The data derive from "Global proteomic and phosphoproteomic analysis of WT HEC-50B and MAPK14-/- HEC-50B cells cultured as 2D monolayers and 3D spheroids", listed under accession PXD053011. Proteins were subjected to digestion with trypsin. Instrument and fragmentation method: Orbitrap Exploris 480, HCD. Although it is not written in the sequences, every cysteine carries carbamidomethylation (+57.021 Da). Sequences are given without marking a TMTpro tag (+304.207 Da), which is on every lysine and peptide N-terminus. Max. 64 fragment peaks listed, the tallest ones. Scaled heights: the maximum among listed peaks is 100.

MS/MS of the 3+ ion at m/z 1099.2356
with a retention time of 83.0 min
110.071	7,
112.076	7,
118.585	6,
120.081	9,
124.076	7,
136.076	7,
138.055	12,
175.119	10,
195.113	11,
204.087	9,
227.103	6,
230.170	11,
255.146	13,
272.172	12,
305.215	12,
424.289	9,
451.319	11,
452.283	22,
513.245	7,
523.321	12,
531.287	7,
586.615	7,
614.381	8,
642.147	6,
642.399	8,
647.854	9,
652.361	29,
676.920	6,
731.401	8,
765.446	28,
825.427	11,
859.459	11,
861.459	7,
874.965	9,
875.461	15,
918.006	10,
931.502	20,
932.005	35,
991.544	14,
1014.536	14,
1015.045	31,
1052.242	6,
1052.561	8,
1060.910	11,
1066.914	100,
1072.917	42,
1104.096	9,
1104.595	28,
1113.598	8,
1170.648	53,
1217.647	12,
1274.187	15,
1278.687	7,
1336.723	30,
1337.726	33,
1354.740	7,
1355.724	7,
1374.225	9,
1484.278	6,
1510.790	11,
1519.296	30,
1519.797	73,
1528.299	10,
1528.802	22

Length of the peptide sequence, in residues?
Its length is 26 residues.

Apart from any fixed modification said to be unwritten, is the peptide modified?
Yes, report phosphorylation on S15.

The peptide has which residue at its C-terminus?
Arginine (R).

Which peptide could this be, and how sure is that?
FAELPEFRPEEVLPS(+79.97)PTLQSLATSPR [very strong]

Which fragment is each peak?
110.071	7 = ?,
112.076	7 = ?,
118.585	6 = ?,
120.081	9 = imm. F,
124.076	7 = ?,
136.076	7 = ?,
138.055	12 = ?,
175.119	10 = y1,
195.113	11 = ?,
204.087	9 = ?,
227.103	6 = ?,
230.170	11 = ?,
255.146	13 = y2-NH3,
272.172	12 = y2,
305.215	12 = cleaved tag,
424.289	9 = a1,
451.319	11 = ?,
452.283	22 = b1,
513.245	7 = ?,
523.321	12 = b2,
531.287	7 = y5,
586.615	7 = ?,
614.381	8 = ?,
642.147	6 = ?,
642.399	8 = ?,
647.854	9 = b8++,
652.361	29 = b3,
676.920	6 = ?,
731.401	8 = y7,
765.446	28 = b4,
825.427	11 = b11++,
859.459	11 = y8,
861.459	7 = ?,
874.965	9 = b12++,
875.461	15 = b12++ M+1,
918.006	10 = ?,
931.502	20 = b13++,
932.005	35 = b13++ M+1,
991.544	14 = b6,
1014.536	14 = b15-H3PO4++,
1015.045	31 = b15-H3PO4++ M+1,
1052.242	6 = ?,
1052.561	8 = ?,
1060.910	11 = ?,
1066.914	100 = ?,
1072.917	42 = ?,
1104.096	9 = y20-H3PO4++,
1104.595	28 = ?,
1113.598	8 = b17-H3PO4++,
1170.648	53 = y11,
1217.647	12 = ?,
1274.187	15 = ?,
1278.687	7 = ?,
1336.723	30 = y13-H3PO4,
1337.726	33 = y13-H3PO4 M+1,
1354.740	7 = ?,
1355.724	7 = ?,
1374.225	9 = ?,
1484.278	6 = ?,
1510.790	11 = ?,
1519.296	30 = ?,
1519.797	73 = ?,
1528.299	10 = ?,
1528.802	22 = ?

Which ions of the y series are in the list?
y1, y2, y5, y7, y8 and y11.

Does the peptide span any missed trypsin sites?
No.